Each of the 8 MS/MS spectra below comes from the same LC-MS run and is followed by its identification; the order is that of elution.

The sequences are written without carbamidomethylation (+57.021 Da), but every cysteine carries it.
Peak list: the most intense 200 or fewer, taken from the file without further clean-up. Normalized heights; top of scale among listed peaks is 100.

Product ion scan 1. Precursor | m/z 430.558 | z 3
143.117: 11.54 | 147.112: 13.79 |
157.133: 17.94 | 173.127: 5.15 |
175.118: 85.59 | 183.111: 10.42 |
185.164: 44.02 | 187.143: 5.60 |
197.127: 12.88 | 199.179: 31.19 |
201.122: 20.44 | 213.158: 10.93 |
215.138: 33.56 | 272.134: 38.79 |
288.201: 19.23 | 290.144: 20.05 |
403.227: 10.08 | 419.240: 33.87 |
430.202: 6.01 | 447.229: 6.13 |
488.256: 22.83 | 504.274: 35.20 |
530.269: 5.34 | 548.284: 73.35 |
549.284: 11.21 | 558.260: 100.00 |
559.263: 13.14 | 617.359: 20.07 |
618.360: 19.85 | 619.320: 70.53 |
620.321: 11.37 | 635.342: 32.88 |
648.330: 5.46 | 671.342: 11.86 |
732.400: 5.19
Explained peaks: 175.118 is y1; 288.201 is y2; 419.240 is y3; 548.284 is y4; 619.320 is y5; 732.400 is y6; 272.134 is b2; 558.260 is b5; 671.342 is b6; 530.269 is y4-18; 549.284 is y4 M+1; 559.263 is b5 M+1; 620.321 is y5 M+1
Suggested sequence: RN[+0.9840]TGQLAEMIR [very likely]; or RNTGQ[+0.9840]LAEMIR [long shot]
Modifications: deamidation on N2

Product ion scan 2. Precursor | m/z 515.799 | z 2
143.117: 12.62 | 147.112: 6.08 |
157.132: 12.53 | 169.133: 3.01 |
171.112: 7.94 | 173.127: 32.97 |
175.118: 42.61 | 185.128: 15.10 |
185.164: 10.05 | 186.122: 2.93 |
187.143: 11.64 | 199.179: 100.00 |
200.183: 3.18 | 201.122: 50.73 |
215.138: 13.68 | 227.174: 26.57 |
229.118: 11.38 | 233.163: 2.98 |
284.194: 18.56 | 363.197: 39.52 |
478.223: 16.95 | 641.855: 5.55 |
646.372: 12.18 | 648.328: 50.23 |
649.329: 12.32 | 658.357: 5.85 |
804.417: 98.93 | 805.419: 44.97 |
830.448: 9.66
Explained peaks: 175.118 is y1; 363.197 is y3; 478.223 is y4; 648.328 is y6; 804.417 is y8; 227.174 is b2; 284.194 is b3; 199.179 is a2; 143.117 is int. IG-28; 171.112 is int. IG; 201.122 is int. LN[+0.9840]-28; 229.118 is int. LN[+0.9840]; 200.183 is a2 M+1; 649.329 is y6 M+1; 805.419 is y8 M+1
Suggested sequence: LIGVGLN[+0.9840]TSR [near certain]
Modifications: deamidation on N7

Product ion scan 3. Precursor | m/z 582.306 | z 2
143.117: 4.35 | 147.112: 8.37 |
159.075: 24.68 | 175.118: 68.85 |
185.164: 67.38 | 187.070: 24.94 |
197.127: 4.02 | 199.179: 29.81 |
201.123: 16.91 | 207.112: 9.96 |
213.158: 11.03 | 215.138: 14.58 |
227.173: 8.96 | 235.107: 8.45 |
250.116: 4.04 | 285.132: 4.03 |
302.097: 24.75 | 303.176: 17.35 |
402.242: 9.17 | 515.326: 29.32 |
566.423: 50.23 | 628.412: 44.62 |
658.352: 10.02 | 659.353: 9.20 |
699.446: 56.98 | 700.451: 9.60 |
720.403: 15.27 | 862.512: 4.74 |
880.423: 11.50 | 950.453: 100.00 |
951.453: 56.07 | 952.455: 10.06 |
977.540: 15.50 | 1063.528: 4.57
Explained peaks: 175.118 is y1; 303.176 is y3; 402.242 is y4; 515.326 is y5; 628.412 is y6; 699.446 is y7; 862.512 is y8; 977.540 is y9; 187.070 is b2; 302.097 is b3; 159.075 is a2; 185.164 is int. LV-28; 199.179 is int. LL-28; 207.112 is int. YA-28; 213.158 is int. LV; 227.173 is int. LL; 235.107 is int. YA; 700.451 is y7 M+1
Suggested sequence: DADYALLVGAR [near certain]
Modifications: none

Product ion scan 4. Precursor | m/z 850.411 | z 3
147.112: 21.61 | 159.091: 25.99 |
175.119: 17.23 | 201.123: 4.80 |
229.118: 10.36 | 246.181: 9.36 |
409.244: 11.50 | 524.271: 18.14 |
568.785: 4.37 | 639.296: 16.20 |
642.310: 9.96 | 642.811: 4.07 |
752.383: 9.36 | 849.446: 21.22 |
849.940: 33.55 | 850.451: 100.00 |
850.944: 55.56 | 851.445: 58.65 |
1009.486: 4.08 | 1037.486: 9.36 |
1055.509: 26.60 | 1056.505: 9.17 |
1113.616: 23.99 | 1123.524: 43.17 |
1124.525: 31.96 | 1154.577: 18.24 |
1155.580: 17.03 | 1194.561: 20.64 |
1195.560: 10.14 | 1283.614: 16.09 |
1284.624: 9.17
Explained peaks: 147.112 is y1; 246.181 is y2; 409.244 is y3; 524.271 is y4; 639.296 is y5; 752.383 is y6; 1009.486 is y8; 1123.524 is y9; 1194.561 is y10; 1055.509 is b10; 1154.577 is b11; 1283.614 is b12; 642.310 is b12^2+; 568.785 is b11-18^2+; 201.123 is int. TV; 229.118 is int. VE; 159.091 is imm. W; 642.811 is b12^2+ M+1; 1056.505 is b10 M+1; 1124.525 is y9 M+1; 1155.580 is b11 M+1; 1195.560 is y10 M+1; 1284.624 is b12 M+1
Suggested sequence: GMWGPRPTATVEAANEQLDN[+0.9840]YVK as its M+1 isotope [very likely]
Modifications: deamidation on N20

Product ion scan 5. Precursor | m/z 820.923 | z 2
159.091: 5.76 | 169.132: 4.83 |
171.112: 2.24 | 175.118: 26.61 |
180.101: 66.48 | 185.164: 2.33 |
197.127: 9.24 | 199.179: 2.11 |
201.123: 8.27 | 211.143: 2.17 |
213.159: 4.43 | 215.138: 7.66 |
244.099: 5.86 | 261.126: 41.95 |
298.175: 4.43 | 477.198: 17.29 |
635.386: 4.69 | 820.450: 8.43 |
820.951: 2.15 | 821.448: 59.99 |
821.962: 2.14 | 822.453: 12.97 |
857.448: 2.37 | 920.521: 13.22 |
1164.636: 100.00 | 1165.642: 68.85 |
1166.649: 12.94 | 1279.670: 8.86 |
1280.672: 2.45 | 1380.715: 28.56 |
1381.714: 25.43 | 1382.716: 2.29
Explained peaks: 175.118 is y1; 635.386 is y5; 920.521 is y8; 1164.636 is y10; 1279.670 is y11; 1380.715 is y12; 261.126 is b2; 477.198 is b4; 197.127 is b2-64; 298.175 is b3-64; 215.138 is int. LT; 1165.642 is y10 M+1; 1166.649 is y10 M+2; 1280.672 is y11 M+1; 1381.714 is y12 M+1; 1382.716 is y12 M+2
Suggested sequence: LM[+15.9949]TDPFVGQ[+0.9840]LTFVR [very likely]
Modifications: oxidation on M2 and deamidation on Q9

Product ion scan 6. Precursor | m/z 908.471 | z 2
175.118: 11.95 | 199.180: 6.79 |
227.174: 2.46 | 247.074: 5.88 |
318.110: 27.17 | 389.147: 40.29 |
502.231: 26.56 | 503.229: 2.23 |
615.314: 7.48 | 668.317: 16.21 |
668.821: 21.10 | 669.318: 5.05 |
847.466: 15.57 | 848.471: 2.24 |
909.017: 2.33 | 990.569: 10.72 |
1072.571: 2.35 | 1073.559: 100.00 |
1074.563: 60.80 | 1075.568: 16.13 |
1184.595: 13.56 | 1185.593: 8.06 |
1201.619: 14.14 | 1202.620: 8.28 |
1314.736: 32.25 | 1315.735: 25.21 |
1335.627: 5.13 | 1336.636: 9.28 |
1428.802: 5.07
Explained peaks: 175.118 is y1; 847.466 is y7; 1073.559 is y9; 1201.619 is y10; 247.074 is b2; 318.110 is b3; 389.147 is b4; 502.231 is b5; 615.314 is b6; 1184.595 is y10-17; 199.180 is int. LL-28; 227.174 is int. LL; 503.229 is b5 M+1; 848.471 is y7 M+1; 1074.563 is y9 M+1; 1075.568 is y9 M+2; 1185.593 is y10-17 M+1; 1202.620 is y10 M+1
Suggested sequence: DMAALLQPQ[+0.9840]PAYDIIR [very likely]
Modifications: deamidation on Q9

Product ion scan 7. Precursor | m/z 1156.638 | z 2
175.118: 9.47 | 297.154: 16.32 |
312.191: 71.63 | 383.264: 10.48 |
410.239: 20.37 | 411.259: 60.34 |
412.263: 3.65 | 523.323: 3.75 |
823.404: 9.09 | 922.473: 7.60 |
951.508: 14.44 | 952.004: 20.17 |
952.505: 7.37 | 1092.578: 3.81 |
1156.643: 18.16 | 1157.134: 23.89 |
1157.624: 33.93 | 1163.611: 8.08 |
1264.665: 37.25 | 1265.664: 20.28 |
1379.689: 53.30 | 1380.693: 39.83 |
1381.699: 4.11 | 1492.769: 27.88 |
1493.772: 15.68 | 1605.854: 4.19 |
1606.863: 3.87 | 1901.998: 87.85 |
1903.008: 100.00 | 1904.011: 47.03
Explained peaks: 175.118 is y1; 823.404 is y8; 922.473 is y9; 1092.578 is y11; 1163.611 is y12; 1264.665 is y13; 1379.689 is y14; 1492.769 is y15; 1605.854 is y16; 1901.998 is y19; 951.508 is y19^2+; 312.191 is b3; 411.259 is b4; 383.264 is a4; 297.154 is int. PAQ; 410.239 is int. PAQL; 523.323 is int. PAQLL; 412.263 is b4 M+1; 952.004 is y19^2+ M+1; 952.505 is y19^2+ M+2; 1265.664 is y13 M+1; 1380.693 is y14 M+1; 1381.699 is y14 M+2; 1493.772 is y15 M+1; 1606.863 is y16 M+1; 1903.008 is y19 M+1; 1904.011 is y19 M+2
Suggested sequence: TPIVPAQLLN[+0.9840]TAGIVGAAYQASR [near certain]
Modifications: deamidation on N10

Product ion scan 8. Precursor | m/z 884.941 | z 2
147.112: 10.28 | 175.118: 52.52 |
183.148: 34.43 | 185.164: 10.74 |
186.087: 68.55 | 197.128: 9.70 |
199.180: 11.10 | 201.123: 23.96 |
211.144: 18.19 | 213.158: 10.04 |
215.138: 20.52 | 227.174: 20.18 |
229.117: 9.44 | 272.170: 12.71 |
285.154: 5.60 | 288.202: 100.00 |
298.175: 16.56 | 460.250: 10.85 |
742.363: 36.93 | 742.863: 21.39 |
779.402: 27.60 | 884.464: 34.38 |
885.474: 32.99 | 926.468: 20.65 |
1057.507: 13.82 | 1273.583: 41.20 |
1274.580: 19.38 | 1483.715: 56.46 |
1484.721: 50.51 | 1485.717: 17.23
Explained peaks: 175.118 is y1; 288.202 is y2; 460.250 is y4; 779.402 is y7; 926.468 is y8; 1057.507 is y9; 1273.583 is y11; 1483.715 is y13; 742.363 is y13^2+; 186.087 is b2; 285.154 is b3; 183.148 is int. PL-28; 197.128 is int. VP; 201.123 is int. LS; 211.144 is int. PL; 229.117 is int. DL; 298.175 is int. PLS; 742.863 is y13^2+ M+1; 1274.580 is y11 M+1; 1484.721 is y13 M+1; 1485.717 is y13 M+2
Suggested sequence: ANVPLSEMFGYVGDLR as its M+1 isotope [near certain]
Modifications: none

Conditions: Sample details: organism: Homo sapiens; material: dental calculus (ancient). Protease: trypsin. The mass spectrometer used for acquisition was Q Exactive HF.